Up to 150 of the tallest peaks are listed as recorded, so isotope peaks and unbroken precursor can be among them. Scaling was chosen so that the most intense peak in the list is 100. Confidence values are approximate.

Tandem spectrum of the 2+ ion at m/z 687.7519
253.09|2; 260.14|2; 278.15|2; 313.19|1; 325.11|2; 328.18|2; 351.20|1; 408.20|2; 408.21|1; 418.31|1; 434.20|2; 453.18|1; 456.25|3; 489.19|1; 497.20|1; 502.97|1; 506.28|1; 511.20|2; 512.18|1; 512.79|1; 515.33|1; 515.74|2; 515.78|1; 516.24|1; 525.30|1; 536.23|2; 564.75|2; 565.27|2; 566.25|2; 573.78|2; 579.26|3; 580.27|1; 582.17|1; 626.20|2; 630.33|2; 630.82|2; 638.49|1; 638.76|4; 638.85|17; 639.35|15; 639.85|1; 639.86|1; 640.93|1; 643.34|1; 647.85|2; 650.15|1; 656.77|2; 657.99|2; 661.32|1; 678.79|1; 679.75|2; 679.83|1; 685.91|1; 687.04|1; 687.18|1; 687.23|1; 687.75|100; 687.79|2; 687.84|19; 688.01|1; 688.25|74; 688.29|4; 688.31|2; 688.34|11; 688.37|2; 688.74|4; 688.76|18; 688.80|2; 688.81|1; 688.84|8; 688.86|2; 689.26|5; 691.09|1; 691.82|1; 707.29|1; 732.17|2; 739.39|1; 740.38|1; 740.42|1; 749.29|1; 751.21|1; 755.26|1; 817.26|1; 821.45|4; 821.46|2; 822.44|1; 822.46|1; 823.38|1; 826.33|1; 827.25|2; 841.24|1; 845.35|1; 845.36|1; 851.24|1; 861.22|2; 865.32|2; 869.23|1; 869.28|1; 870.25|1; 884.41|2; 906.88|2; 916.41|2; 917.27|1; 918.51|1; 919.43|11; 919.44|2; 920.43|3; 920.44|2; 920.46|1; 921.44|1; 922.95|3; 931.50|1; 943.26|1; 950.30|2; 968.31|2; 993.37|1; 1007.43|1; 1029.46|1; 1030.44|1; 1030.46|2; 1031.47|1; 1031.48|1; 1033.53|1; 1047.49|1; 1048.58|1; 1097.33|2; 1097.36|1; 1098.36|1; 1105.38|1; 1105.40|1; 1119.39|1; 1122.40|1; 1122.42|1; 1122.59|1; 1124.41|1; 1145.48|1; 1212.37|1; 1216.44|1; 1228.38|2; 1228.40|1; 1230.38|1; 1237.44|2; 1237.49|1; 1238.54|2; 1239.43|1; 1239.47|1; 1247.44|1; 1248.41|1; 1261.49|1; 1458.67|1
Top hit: HDEEDY[Phospho]VEMK (0.90)
PTMs: phosphorylation on Y6 | Share of listed intensity explained: 26% | Bonds covered: 8 of 9 | Protein's organism: Homo sapiens | Residues whose order the peaks leave open: E4-D5
Matched peaks: y2 (278.15), y5 (749.29), y7 (993.37), y8 (1122.42), y9 (1237.44), b2 (253.09), b5 (626.20), b6 (869.23), b7 (968.31), b8 (1097.36), b9 (1228.38), y8-NH3 (1105.40), b6-H2O (851.24), b7-H2O (950.30), a6 (841.24), parent-H3PO4^2+ (638.76), parent^2+ (687.75), b8 M+1 (1098.36)

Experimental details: The sample was taken from Homo sapiens. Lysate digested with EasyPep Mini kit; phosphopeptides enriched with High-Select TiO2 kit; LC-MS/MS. The peptides result from digestion with trypsin.